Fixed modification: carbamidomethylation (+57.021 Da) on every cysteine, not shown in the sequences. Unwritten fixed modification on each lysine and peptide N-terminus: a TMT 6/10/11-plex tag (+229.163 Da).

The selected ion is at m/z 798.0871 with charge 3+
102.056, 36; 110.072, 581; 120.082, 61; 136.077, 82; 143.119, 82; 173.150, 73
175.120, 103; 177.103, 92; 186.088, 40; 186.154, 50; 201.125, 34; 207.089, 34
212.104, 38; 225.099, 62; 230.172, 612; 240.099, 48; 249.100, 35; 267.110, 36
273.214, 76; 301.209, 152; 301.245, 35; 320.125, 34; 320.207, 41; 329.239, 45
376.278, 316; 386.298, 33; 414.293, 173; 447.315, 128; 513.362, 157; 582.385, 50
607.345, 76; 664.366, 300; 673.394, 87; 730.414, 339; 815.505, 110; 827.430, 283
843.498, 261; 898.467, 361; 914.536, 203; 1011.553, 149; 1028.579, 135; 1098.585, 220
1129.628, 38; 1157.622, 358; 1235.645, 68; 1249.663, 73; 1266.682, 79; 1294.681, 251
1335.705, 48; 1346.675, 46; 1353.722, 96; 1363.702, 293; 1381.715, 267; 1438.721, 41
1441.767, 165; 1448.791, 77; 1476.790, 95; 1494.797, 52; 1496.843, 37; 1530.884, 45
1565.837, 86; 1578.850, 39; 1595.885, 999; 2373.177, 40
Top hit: ALVCGIANEHSIAYGCAK (0.99)
Mods: only the fixed ones
Elemental formula: C98[13C]8H172N26[15N]2O30S2
Explained intensity: 75%
Protein's organism: Cupriavidus necator
Neutral mass: 2391.239 Da
Explained peaks:
102.056, 36 immonium E; 110.072, 581 immonium H; 120.082, 61 unknown; 136.077, 82 immonium Y; 143.119, 82 unknown; 173.150, 73 unknown
175.120, 103 unknown; 177.103, 92 unknown; 186.088, 40 internal-AN; 186.154, 50 unknown; 201.125, 34 internal-SI; 207.089, 34 internal-HS-H2O
212.104, 38 unknown; 225.099, 62 internal-HS; 230.172, 612 cleaved tag; 240.099, 48 unknown; 249.100, 35 internal-EH-H2O; 267.110, 36 internal-EH
273.214, 76 a1; 301.209, 152 b1; 301.245, 35 unknown; 320.125, 34 unknown; 320.207, 41 unknown; 329.239, 45 unknown
376.278, 316 y1; 386.298, 33 a2; 414.293, 173 b2; 447.315, 128 y2; 513.362, 157 b3; 582.385, 50 unknown
607.345, 76 y3; 664.366, 300 y4; 673.394, 87 b4; 730.414, 339 b5; 815.505, 110 a6; 827.430, 283 y5
843.498, 261 b6; 898.467, 361 y6; 914.536, 203 b7; 1011.553, 149 y7; 1028.579, 135 b8; 1098.585, 220 y8
1129.628, 38 a9; 1157.622, 358 b9; 1235.645, 68 y9; 1249.663, 73 unknown; 1266.682, 79 a10; 1294.681, 251 b10
1335.705, 48 unknown; 1346.675, 46 y10-H2O; 1353.722, 96 a11; 1363.702, 293 b11-H2O; 1381.715, 267 b11; 1438.721, 41 unknown
1441.767, 165 unknown; 1448.791, 77 unknown; 1476.790, 95 b12-H2O; 1494.797, 52 b12; 1496.843, 37 unknown; 1530.884, 45 unknown
1565.837, 86 b13; 1578.850, 39 unknown; 1595.885, 999 unknown; 2373.177, 40 unknown

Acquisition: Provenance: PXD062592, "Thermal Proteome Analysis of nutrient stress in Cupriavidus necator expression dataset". Sample organism: Cupriavidus necator H16. The sample: strain: H16; material: cells. For digestion, trypsin was used. Source instrument: Q Exactive. Processing: isotope clusters collapsed and converted to charge 1; other peaks left as measured.